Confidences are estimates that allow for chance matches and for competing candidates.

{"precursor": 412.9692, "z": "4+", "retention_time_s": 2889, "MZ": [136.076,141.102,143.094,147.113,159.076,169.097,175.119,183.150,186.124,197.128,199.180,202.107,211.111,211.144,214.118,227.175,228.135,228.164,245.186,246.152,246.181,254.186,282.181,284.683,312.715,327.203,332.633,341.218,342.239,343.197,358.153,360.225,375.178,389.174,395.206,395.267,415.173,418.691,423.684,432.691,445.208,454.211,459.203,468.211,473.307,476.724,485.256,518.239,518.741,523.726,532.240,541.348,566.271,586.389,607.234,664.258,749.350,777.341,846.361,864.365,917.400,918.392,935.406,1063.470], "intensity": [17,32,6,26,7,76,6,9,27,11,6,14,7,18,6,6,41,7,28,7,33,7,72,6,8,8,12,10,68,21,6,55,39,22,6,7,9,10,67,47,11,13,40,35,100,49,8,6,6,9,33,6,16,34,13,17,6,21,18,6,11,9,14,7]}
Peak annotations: y1 147.113; y2 246.181; y3 360.225; y4 473.307; y5 586.389; b4 607.234; b5 664.258; b5^2 332.633; b6 777.341; b6^2 389.174; b7 864.365; b7^2 432.691; b8 935.406; b8^2 468.211; b9 1063.470; b9^2 532.240; y3-17 343.197; b7-18 846.361; b7-18^2 423.684; b8-18 917.400; b8-17 918.392; b8-18^2 459.203; b9-17^2 523.726; a6 749.350; internal SA 159.076; internal NV-28 186.124; internal IL-28 199.180; internal NV 214.118; internal IL 227.175; internal LN 228.135; internal LNV 327.203; internal ILN 341.218; internal HGLS 395.206
Hits:
1. NW[Dioxidation]HHGLSAQILNVK, 0.85
Mods: dioxidation on W2 | Elemental formula: C73H113N23O21 | Precursor mass error: -0.3 ppm | Backbone bonds with an ion: 10 of 13 | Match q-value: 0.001 | Protein: Isoform 5 of LIM domain-binding protein 3 (Ldb3, Q9JKS4-5) | Measured neutral mass: 1647.848 Da | Order not shown by the fragments: N1-H4

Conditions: The material is from Mus musculus. Conditions of this sample: material: tibialis anterior muscle (pooled); extract: diGly (K-ε-GG) ubiquitin remnant peptide enrichment. The proteins had been digested by trypsin. Measured on Orbitrap Fusion Lumos (HCD).